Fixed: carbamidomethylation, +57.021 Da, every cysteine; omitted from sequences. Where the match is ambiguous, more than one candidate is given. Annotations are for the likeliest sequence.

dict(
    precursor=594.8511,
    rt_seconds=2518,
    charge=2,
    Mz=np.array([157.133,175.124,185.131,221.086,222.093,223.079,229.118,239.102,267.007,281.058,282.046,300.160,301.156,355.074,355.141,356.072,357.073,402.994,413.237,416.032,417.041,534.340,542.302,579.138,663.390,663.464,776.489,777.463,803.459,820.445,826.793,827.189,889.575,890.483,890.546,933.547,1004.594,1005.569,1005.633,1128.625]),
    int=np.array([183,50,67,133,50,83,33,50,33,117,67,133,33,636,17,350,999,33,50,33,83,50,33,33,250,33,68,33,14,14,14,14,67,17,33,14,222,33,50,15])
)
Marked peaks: 175.124 -> y1 +R, 534.340 -> y4 +LFV, 663.390 -> y5 +E, 776.489 -> y6 +L, 889.575 -> y7 +L, 1004.594 -> y8 +D, 185.131 -> b2 +AL, 300.160 -> b3 +D, 413.237 -> b4 +L, 157.133 -> a2
Putative peptide: ALDLLELFVR (confidence 99%)
PTMs: none
Molecular formula: C56H93N13O15
Precursor mass error: -3.2 ppm
Share of listed intensity explained: 27%
Bonds covered: 6 of 9
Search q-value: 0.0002
Measured neutral mass: 1187.688 Da
Residues whose order the peaks leave open: A1-L2, L7-V9

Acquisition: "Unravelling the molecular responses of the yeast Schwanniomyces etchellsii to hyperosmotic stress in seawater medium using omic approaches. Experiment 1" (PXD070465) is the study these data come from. Schwanniomyces etchellsii was grown in freshwater-based (YPD) or seawater-based (SW-YPD) medium and sampled at different growth stages. Proteomes were compared to find molecular features behind its halotolerance. Enzymatic digestion was performed using trypsin. Spectrometer: TripleTOF 6600+.